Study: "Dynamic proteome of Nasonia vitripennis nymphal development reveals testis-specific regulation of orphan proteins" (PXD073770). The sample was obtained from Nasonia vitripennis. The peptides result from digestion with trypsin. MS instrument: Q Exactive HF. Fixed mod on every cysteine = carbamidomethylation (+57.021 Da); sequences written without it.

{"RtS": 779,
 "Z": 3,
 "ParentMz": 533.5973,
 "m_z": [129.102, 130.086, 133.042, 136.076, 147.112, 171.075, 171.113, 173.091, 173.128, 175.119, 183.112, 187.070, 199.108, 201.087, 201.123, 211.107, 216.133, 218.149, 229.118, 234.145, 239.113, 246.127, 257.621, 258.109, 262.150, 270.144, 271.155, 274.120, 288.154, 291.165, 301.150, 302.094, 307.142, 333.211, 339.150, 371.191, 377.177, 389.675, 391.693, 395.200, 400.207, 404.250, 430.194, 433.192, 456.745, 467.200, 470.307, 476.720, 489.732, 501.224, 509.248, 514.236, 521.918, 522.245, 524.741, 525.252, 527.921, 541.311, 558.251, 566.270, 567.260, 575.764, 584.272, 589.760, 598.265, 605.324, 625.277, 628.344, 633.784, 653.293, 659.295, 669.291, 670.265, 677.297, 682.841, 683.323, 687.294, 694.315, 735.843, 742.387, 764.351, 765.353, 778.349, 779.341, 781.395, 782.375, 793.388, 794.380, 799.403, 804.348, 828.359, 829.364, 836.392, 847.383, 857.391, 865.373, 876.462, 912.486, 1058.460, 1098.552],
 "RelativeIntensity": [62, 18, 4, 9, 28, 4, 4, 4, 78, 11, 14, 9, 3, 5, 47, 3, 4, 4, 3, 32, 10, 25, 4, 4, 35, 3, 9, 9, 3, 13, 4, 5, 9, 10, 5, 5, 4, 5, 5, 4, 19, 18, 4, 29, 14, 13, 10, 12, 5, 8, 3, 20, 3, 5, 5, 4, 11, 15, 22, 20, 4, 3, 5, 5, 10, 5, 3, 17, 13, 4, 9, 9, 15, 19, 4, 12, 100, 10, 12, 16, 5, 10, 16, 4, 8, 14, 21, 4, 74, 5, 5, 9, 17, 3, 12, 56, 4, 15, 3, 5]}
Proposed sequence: KGDEAGEIGNSHAVSK 99%
Mods: none; Theoretical neutral mass: 1597.7696 Da; Precursor error: +0.3 ppm; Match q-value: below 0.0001; Order not shown by the fragments: G2-D3
What each peak is:
147.112,y_1+ +K
234.145,y_2+ +S
333.211,y_3+ +V
404.250,y_4+ +A
541.311,y_5+ +H
271.155,y_5++
628.344,y_6+ +S
742.387,y_7+ +N
799.403,y_8+ +G
400.207,y_8++
912.486,y_9+ +I
456.745,y_9++
1098.552,y_11+ +GE
735.843,y_15++
301.150,b_3+ +KGD
430.194,b_4+ +E
501.224,b_5+ +A
558.251,b_6+ +G
687.294,b_7+ +E
857.391,b_9+ +IG
1058.460,b_11+ +NS
598.265,b_12++ +H
633.784,b_13++ +A
683.323,b_14++ +V
129.102,y_1-H2O+
130.086,y_1-NH3+
216.133,y_2-H2O+
262.150,y_5-H2O++
781.395,y_8-H2O+
669.291,b_7-H2O+
670.265,b_7-NH3+
782.375,b_8-H2O+
391.693,b_8-H2O++
589.760,b_12-NH3++
625.277,b_13-NH3++
659.295,a_7+
527.921,prec-NH3+++
171.113,internal IG
173.091,internal EA-CO
187.070,internal GE
201.087,internal EA
258.109,internal EAG
371.191,internal AGEI
395.200,internal SHAV